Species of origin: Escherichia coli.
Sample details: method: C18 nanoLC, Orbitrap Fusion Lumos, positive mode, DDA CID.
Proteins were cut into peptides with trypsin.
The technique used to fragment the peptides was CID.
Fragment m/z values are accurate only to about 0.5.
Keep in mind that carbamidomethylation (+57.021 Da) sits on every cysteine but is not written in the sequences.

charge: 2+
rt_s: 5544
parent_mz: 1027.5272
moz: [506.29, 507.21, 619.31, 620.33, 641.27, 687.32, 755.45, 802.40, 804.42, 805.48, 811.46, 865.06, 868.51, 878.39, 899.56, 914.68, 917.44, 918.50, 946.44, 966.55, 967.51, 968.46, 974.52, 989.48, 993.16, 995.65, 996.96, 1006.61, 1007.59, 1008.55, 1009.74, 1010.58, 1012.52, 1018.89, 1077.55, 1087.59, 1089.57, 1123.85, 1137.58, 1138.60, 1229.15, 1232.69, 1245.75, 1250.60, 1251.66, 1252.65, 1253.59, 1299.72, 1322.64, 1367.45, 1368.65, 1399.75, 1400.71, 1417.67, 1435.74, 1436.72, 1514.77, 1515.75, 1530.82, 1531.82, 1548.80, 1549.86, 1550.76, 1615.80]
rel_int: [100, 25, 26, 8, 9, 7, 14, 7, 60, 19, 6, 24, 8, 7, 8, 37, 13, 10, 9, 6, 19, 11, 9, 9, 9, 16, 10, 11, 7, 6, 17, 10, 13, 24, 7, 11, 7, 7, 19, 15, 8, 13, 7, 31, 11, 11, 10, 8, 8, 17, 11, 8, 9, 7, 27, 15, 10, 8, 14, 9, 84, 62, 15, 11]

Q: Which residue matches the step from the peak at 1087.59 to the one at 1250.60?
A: The separation is 163.01, consistent with tyrosine (Y) at residue mass 163.06.

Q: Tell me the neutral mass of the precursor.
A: Applying (m/z − 1.00728) × 2 yields 2053.040 Da.

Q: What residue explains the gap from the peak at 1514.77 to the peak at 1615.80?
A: The residue mass of threonine (T) is 101.05, which matches the gap of 101.03.

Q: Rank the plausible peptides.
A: IIVLTM[+15.9949]DDLGYGQLPFDK - almost certain

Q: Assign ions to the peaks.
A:
mz,ion
506.29,y4
507.21,y4 isotope
619.31,y5
620.33,y5 isotope
687.32,b6
802.40,b7
804.42,y7
805.48,y7 isotope
865.06,y15++
899.56,b8-H2O
914.68,y16++
917.44,b8
918.50,b8 isotope
967.51,y8
968.46,y8 isotope
1012.52,b9-H2O
1087.59,b10
1137.58,y10
1138.60,y10 isotope
1232.69,b11-H2O
1250.60,b11
1251.66,b11 isotope
1252.65,y11
1253.59,y11 isotope
1417.67,b13-H2O
1435.74,b13
1436.72,b13 isotope
1514.77,y13
1515.75,y13 isotope
1530.82,b14-H2O
1531.82,b14-H2O isotope
1548.80,b14
1549.86,b14 isotope
1615.80,y14